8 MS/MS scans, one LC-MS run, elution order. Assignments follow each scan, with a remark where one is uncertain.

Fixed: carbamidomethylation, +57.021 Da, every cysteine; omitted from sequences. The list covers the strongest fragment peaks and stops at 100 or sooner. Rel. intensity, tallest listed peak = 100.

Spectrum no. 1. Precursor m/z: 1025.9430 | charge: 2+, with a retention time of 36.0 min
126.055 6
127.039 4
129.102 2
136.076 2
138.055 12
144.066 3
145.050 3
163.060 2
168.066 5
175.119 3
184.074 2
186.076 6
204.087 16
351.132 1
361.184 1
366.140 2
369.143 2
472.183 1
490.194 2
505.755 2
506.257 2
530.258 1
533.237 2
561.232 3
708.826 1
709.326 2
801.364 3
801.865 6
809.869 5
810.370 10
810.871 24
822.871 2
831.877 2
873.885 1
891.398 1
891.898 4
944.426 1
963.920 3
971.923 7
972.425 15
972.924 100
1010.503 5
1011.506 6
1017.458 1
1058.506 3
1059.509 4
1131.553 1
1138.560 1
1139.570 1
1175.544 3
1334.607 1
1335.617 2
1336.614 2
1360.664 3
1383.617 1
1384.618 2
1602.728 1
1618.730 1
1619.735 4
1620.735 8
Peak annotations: 175.119 is y(1), 1175.544 is y(11), 1017.458 is parent-17^2, 136.076 is imm(Y)
Possible sequences:
1) TTMAGHNYPSQNQSSANSR (60%)
2) none of these (40%)

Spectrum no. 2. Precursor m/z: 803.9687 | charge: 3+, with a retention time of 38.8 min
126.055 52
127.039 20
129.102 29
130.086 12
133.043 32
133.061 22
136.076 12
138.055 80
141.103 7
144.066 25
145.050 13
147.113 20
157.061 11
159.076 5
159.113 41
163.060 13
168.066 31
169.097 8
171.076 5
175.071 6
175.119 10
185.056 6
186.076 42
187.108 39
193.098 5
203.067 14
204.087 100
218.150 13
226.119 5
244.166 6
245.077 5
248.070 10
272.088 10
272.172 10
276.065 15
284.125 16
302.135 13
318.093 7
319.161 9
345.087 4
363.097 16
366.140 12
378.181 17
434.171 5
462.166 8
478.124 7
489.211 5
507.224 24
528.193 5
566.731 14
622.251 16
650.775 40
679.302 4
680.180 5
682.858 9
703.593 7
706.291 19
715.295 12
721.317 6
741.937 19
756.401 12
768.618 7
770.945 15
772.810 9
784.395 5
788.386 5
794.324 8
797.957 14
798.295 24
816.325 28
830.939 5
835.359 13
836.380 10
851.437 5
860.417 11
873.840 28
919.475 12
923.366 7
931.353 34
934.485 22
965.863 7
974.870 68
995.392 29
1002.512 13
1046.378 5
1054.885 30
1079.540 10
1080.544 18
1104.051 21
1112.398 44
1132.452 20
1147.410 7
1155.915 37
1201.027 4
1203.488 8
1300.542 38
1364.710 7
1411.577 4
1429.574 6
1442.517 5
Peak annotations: 147.113 is y(1), 218.150 is y(2), 378.181 is y(3), 507.224 is y(4), 622.251 is y(5), 721.317 is y(6), 835.359 is y(7), 995.392 is y(8), 1132.452 is y(9), 566.731 is y(9)^2, 1203.488 is y(10), 1300.542 is y(11), 650.775 is y(11)^2, 1429.574 is y(12), 715.295 is y(12)^2, 772.810 is y(13)^2, 816.325 is y(14)^2, 873.840 is y(15)^2, 931.353 is y(16)^2, 974.870 is y(17)^2, 1054.885 is y(18)^2, 703.593 is y(18)^3, 1112.398 is y(19)^2, 741.937 is y(19)^3, 1155.915 is y(20)^2, 770.945 is y(20)^3, 187.108 is b(2), 302.135 is b(3), 462.166 is b(4), 129.102 is y(1)-18, 130.086 is y(1)-17, 489.211 is y(4)-18, 1411.577 is y(12)-18, 706.291 is y(12)-18^2, 965.863 is y(17)-18^2, 1046.378 is y(18)-17^2, 1147.410 is y(20)-17^2, 169.097 is b(2)-18, 284.125 is b(3)-18, 159.113 is a(2), 434.171 is a(4), 797.957 is parent-18^3, 798.295 is parent-17^3, 175.071 is int. SD-28, 185.056 is int. SD-18, 203.067 is int. SD, 245.077 is int. DE, 248.070 is int. CS, 276.065 is int. DC, 318.093 is int. SDD, 345.087 is int. SDC-18, 363.097 is int. SDC, 478.124 is int. DCSD, 679.302 is int. PAHCNV, 133.043 is imm(C(cam))
Possible sequences:
1) VSDCSDDSDEPAHCNVDECAK (99%)
Modified residues: only the fixed ones | Explained intensity: 58% | Backbone bonds with an ion: 20 of 20

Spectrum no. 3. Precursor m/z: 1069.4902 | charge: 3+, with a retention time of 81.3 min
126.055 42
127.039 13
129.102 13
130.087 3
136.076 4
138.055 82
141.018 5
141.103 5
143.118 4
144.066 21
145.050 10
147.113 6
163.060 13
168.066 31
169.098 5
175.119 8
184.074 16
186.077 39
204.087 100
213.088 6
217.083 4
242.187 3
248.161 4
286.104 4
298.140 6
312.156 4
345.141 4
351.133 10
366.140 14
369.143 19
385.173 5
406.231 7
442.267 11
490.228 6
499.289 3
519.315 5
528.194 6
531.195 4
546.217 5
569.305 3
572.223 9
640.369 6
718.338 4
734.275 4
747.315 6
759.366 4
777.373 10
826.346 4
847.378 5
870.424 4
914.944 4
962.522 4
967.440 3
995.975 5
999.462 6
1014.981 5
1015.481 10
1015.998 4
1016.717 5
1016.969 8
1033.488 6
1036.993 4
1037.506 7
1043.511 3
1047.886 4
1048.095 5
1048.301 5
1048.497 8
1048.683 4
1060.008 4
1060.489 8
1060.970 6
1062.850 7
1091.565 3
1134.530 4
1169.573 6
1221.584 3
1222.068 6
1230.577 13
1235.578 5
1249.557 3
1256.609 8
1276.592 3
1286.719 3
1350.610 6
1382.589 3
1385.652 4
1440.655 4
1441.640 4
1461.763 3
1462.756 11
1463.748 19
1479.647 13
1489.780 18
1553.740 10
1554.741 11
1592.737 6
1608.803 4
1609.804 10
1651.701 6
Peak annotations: 147.113 is y(1), 248.161 is y(2), 406.231 is y(4), 519.315 is y(5), 962.522 is y(9), 1091.565 is y(10), 1230.577 is y(23)^2, 217.083 is b(2), 747.315 is b(7), 129.102 is y(1)-18, 130.087 is y(1)-17, 1222.068 is y(23)-17^2, 286.104 is b(3)-18, 385.173 is b(4)-18
Possible sequences:
1) SESVESQPNGPVEDTNTENTENETVIGTTK (90%)
Modified residues: none | Explained intensity: 9% | Backbone bonds with an ion: 8 of 29

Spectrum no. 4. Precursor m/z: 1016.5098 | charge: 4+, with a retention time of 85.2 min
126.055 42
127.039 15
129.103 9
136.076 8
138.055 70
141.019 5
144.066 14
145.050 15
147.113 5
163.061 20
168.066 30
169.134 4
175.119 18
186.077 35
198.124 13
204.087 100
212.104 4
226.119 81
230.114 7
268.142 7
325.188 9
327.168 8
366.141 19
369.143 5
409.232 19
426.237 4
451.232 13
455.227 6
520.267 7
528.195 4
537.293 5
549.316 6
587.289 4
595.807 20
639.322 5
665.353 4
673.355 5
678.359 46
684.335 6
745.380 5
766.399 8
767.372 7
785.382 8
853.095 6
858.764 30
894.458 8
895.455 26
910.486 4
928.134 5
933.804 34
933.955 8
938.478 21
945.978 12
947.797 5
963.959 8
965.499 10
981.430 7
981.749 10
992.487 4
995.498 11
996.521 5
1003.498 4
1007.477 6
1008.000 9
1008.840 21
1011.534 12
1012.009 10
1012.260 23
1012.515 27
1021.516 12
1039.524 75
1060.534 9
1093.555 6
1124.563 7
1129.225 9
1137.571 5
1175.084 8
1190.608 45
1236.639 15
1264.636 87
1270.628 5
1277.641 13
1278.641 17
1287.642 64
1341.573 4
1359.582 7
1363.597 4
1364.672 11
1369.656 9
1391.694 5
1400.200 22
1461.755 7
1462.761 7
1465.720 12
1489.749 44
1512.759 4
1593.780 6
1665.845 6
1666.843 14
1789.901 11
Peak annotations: 175.119 is y(1), 409.232 is y(3), 537.293 is y(4), 665.353 is y(5), 766.399 is y(6), 894.458 is y(7), 965.499 is y(8), 1093.555 is y(10), 1190.608 is y(11), 595.807 is y(11)^2, 1277.641 is y(12), 639.322 is y(12)^2, 1364.672 is y(13), 1465.720 is y(14), 1593.780 is y(15), 1789.901 is y(17), 895.455 is y(17)^2, 945.978 is y(18)^2, 1060.534 is y(20)^2, 1124.563 is y(21)^2, 1175.084 is y(22)^2, 1287.642 is y(24)^2, 858.764 is y(24)^3, 1400.200 is y(26)^2, 933.804 is y(26)^3, 1512.759 is y(28)^2, 1008.840 is y(28)^3, 1129.225 is y(31)^3, 268.142 is b(2), 549.316 is b(5), 678.359 is b(6), 938.478 is b(8), 1039.524 is b(9), 520.267 is b(9)^2, 1264.636 is b(11), 1489.749 is b(13), 745.380 is b(13)^2, 1137.571 is b(20)^2, 587.289 is y(11)-17^2, 1278.641 is y(24)-18^2, 1391.694 is y(26)-17^2, 1021.516 is b(9)-18, 910.486 is a(8), 1011.534 is a(9), 1236.639 is a(11), 1461.755 is a(13), 1012.009 is parent-18^4, 1012.260 is parent-17^4, 198.124 is int. PQ-28, 212.104 is int. QT-18, 226.119 is int. PQ, 230.114 is int. QT, 325.188 is int. PVQ, 327.168 is int. TPQ, 426.237 is int. QTPV, 451.232 is int. PQPQ, 455.227 is int. QPQT, 684.335 is int. PYTPQP, 136.076 is imm(Y), 1012.515 is parent-17^4 13C, 1462.761 is a(13) 13C
Possible sequences:
1) [-17.0265]-QRPLAEPYTPQPQPQTQTQTPVQTSSPGAAQTQQPHR (99%)
Modified residues: cyclisation to pyroglutamate on the N-terminus | Explained intensity: 66% | Backbone bonds with an ion: 25 of 36

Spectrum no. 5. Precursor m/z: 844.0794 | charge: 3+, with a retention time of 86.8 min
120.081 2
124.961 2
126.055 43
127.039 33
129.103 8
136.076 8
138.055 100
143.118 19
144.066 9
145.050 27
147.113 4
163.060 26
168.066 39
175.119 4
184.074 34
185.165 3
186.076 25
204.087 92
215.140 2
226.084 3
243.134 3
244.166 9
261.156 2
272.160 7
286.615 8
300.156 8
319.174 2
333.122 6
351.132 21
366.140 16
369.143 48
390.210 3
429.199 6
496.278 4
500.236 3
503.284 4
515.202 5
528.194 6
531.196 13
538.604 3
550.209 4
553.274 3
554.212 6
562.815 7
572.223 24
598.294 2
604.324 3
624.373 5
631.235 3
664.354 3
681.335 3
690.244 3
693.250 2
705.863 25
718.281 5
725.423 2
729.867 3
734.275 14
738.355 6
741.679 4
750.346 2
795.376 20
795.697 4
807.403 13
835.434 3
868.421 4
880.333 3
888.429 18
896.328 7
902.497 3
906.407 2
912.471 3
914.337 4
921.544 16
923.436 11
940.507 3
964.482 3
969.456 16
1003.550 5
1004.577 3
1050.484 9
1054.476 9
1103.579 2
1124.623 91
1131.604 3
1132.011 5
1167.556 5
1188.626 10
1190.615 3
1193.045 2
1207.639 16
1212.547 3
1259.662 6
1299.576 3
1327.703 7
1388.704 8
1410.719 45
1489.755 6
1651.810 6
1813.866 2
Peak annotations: 175.119 is y(1), 319.174 is y(3), 390.210 is y(4), 553.274 is y(5), 681.335 is y(7), 738.355 is y(8), 795.376 is y(9), 923.436 is y(10), 1054.476 is y(11), 1212.547 is y(13), 1299.576 is y(14), 624.373 is b(6), 725.423 is b(7), 940.507 is b(10), 1103.579 is b(11), 868.421 is b(17)^2, 906.407 is y(10)-17, 1193.045 is y(25)-17^2, 729.867 is b(15)-18^2, 136.076 is imm(Y)
Possible sequences:
1) KDAPLVTSAGYQSSAMQGGGAYASGR (90%)
Modified residues: none | Explained intensity: 8% | Backbone bonds with an ion: 15 of 25

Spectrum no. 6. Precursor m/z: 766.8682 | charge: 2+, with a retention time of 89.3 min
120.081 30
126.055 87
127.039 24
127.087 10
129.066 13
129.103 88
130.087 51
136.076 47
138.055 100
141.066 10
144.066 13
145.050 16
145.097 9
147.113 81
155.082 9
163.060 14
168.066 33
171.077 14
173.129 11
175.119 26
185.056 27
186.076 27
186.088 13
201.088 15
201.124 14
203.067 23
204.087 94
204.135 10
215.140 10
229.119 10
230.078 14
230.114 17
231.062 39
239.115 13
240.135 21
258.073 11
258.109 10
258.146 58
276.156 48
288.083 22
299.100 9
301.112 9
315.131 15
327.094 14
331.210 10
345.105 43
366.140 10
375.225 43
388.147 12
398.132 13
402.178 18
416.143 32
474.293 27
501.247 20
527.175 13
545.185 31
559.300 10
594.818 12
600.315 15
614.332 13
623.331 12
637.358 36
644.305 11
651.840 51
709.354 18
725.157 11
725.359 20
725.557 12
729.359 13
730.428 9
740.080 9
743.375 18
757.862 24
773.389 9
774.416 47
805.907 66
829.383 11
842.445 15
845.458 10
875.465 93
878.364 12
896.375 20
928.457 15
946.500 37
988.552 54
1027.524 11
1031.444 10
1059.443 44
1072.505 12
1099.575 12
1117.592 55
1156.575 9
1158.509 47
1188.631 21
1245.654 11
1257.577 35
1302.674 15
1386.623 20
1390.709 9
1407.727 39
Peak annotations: 147.113 is y(1), 276.156 is y(2), 375.225 is y(3), 474.293 is y(4), 637.358 is y(5), 774.416 is y(6), 875.465 is y(7), 988.552 is y(8), 1117.592 is y(9), 559.300 is y(9)^2, 1188.631 is y(10), 594.818 is y(10)^2, 1245.654 is y(11), 623.331 is y(11)^2, 1302.674 is y(12), 651.840 is y(12)^2, 709.354 is y(13)^2, 231.062 is b(2), 288.083 is b(3), 345.105 is b(4), 416.143 is b(5), 545.185 is b(6), 896.375 is b(9), 1059.443 is b(10), 1158.509 is b(11), 1257.577 is b(12), 1386.623 is b(13), 129.103 is y(1)-18, 130.087 is y(1)-17, 258.146 is y(2)-18, 1099.575 is y(9)-18, 327.094 is b(4)-18, 398.132 is b(5)-18, 527.175 is b(6)-18, 878.364 is b(9)-18, 203.067 is a(2), 388.147 is a(5), 1031.444 is a(10), 757.862 is parent-18^2, 129.066 is int. GA, 186.088 is int. GGA, 201.088 is int. AE, 201.124 is int. VE-28, 215.140 is int. IT, 229.119 is int. VE, 230.078 is int. DGG, 239.115 is int. TH, 258.109 is int. GAE, 315.131 is int. GGAE, 402.178 is int. THY, 501.247 is int. THYV, 136.076 is imm(Y)
Possible sequences:
1) DDGGAEITHYVVEK (99%)
Modified residues: none | Explained intensity: 60% | Backbone bonds with an ion: 13 of 13

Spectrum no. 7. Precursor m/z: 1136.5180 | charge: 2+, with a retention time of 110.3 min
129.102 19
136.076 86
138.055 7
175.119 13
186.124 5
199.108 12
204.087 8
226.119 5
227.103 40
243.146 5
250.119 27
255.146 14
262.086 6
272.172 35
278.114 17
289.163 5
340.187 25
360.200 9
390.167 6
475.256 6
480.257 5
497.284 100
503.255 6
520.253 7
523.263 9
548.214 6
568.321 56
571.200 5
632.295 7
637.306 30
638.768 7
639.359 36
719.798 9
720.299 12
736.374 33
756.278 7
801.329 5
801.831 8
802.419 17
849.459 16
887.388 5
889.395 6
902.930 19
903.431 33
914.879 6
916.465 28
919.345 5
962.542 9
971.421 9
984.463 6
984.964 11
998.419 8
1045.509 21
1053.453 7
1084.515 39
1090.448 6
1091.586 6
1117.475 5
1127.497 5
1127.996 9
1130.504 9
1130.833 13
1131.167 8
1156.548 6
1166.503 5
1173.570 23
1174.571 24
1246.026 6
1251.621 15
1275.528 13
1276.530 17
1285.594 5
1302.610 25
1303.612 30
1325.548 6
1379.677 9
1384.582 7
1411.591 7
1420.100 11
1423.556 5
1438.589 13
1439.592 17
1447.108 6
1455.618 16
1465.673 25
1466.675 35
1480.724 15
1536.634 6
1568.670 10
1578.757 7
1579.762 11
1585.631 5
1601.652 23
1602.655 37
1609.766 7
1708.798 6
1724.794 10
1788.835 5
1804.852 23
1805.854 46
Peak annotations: 175.119 is y(1), 289.163 is y(2), 360.200 is y(3), 523.263 is y(4), 637.306 is y(5), 736.374 is y(6), 849.459 is y(7), 962.542 is y(8), 1091.586 is y(9), 1251.621 is y(10), 1379.677 is y(11), 1480.724 is y(12), 1609.766 is y(13), 1724.794 is y(14), 262.086 is b(2), 548.214 is b(5), 1423.556 is b(12), 1536.634 is b(13), 1127.497 is parent-18^2, 1127.996 is parent-17^2, 136.076 is imm(Y)
Possible sequences:
1) CTTNADETQCELIVNYANR (99%)
Modified residues: only the fixed ones | Explained intensity: 20% | Backbone bonds with an ion: 15 of 18
Likely also present: NYGGKPNEDDGQYYPELYEQENYAAPQPR (3+, m/z 1135.84): 272.172 is y(2), 278.114 is b(2), 497.284 is y(4), 520.253 is b(5), 568.321 is y(5), 639.359 is y(6), 802.419 is y(7), 916.465 is y(8), 1045.509 is y(9), 1090.448 is b(10), 1173.570 is y(10), 1275.528 is b(12), 1302.610 is y(11), 1438.589 is b(13), 1465.673 is y(12), 1578.757 is y(13), 1601.652 is b(14), 1804.852 is y(15)

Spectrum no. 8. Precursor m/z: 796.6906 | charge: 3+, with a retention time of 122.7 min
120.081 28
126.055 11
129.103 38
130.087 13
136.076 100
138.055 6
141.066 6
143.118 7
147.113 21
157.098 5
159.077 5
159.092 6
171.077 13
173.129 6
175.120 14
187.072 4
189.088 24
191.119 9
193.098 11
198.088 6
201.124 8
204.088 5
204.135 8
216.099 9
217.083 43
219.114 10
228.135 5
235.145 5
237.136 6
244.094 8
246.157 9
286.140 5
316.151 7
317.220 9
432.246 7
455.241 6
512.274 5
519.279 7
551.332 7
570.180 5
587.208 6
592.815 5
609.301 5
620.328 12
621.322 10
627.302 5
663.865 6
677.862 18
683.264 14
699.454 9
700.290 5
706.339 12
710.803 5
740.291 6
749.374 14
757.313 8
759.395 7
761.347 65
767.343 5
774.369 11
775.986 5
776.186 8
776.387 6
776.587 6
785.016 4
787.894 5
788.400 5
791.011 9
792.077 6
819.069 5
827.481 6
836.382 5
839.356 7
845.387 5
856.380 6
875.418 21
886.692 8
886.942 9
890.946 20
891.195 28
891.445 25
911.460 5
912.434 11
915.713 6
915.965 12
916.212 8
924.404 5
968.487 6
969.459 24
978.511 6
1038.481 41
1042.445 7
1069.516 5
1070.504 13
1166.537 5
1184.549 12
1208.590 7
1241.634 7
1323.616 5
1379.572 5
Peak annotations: 147.113 is y(1), 317.220 is y(3), 911.460 is y(8), 1069.516 is y(10), 244.094 is b(2), 587.208 is b(5), 700.290 is b(6), 757.313 is b(7), 856.380 is b(8), 1042.445 is b(10), 129.103 is y(1)-18, 130.087 is y(1)-17, 1166.537 is y(11)-17, 836.382 is y(16)-17^2, 570.180 is b(5)-17, 683.264 is b(6)-17, 740.291 is b(7)-17, 839.356 is b(8)-17, 216.099 is a(2), 791.011 is parent-17^3, 286.140 is int. GVE, 136.076 is imm(Y)
Possible sequences:
1) QDNDNIGVEGYNTGYETSNGIK (99%)
Modified residues: none | Explained intensity: 26% | Backbone bonds with an ion: 10 of 21

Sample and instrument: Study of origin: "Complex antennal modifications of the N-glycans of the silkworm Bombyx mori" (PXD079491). This one is from Bombyx mori. Recorded for this sample: extract: HILIC glycopeptide enrichment, trypsin in-solution digest. Digested with trypsin. Data were collected with HCD fragmentation on Q Exactive HF.